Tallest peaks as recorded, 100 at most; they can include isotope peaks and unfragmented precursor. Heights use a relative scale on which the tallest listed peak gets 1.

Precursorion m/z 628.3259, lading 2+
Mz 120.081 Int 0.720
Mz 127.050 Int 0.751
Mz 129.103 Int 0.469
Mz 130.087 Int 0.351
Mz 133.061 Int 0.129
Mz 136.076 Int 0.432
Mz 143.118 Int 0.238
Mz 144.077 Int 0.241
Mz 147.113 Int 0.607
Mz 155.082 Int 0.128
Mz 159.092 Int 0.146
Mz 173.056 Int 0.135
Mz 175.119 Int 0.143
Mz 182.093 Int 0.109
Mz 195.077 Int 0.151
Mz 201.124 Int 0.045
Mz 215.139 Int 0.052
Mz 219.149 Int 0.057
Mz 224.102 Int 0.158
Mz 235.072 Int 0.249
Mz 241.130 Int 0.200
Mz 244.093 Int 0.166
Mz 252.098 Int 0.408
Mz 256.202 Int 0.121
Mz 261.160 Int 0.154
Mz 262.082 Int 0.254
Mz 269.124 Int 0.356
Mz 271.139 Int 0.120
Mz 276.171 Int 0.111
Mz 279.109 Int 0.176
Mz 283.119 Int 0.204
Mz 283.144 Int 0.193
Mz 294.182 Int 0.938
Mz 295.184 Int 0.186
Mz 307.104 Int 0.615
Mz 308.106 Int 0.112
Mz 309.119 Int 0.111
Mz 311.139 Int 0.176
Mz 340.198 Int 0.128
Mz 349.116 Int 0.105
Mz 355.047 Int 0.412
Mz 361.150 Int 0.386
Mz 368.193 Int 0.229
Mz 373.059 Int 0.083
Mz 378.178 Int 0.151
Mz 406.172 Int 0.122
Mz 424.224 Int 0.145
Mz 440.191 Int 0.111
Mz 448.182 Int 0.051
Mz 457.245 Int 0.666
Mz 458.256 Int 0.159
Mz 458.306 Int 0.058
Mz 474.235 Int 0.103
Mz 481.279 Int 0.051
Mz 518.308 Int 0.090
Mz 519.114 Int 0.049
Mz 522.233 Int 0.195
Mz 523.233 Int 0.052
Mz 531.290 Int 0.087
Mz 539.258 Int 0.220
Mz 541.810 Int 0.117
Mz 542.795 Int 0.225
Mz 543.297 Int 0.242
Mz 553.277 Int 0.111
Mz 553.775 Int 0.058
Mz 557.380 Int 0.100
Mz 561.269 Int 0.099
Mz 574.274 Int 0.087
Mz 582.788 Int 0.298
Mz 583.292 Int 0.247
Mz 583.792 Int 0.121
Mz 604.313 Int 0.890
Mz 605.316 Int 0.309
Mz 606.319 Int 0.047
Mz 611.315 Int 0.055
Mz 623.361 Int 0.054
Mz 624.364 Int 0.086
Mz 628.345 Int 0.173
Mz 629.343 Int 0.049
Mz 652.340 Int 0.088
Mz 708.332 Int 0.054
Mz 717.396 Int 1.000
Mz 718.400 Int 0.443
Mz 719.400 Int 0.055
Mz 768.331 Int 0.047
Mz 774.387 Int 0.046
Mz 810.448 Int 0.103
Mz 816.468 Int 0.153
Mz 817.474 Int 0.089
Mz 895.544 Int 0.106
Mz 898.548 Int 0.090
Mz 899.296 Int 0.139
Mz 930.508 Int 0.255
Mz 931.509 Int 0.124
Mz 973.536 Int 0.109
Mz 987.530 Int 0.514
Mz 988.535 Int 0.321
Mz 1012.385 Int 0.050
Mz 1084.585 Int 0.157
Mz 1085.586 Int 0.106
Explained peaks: 147.113 y(1) +K | 294.182 y(2) +F | 457.245 y(3) +Y | 604.313 y(4) +F | 717.396 y(5) +L | 816.468 y(6) +V | 930.508 y(7) +N | 987.530 y(8) +G | 1084.585 y(9) +P | 542.795 y(9)^2+ | 269.124 b(2) +[+57.0215]-NP | 440.191 b(4) +GN | 539.258 b(5) +V | 652.340 b(6) +L | 129.103 y(1)-H2O | 130.087 y(1)-NH3 | 276.171 y(2)-H2O | 252.098 b(2)-NH3 | 309.119 b(3)-NH3 | 522.233 b(5)-NH3 | 144.077 a(1) | 241.130 a(2) | 155.082 int PG | 261.160 int LF | 271.139 int GNV | 283.144 int FY-CO | 311.139 int FY | 368.193 int PGNV | 424.224 int LFY | 481.279 int PGNVL | 628.345 int PGNVLF | 120.081 imm(F) | 136.076 imm(Y) | 295.184 y(2) 13C | 523.233 b(5)-NH3 13C | 543.297 y(9)^2+ 13C | 605.316 y(4) 13C | 606.319 y(4) 13C2 | 629.343 int PGNVLF 13C | 718.400 y(5) 13C | 719.400 y(5) 13C2 | 817.474 y(6) 13C | 931.509 y(7) 13C | 988.535 y(8) 13C | 1085.586 y(9) 13C
Matches:
- [+57.0215]-NPGNVLFYFK (less likely, 25%)
- another sequence or form (more likely than not, 75%)
Precursor neutral mass: 1254.637 Da

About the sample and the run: Protease used: trypsin. The fragmentation method was HCD, and the measurements were made on Q Exactive Plus.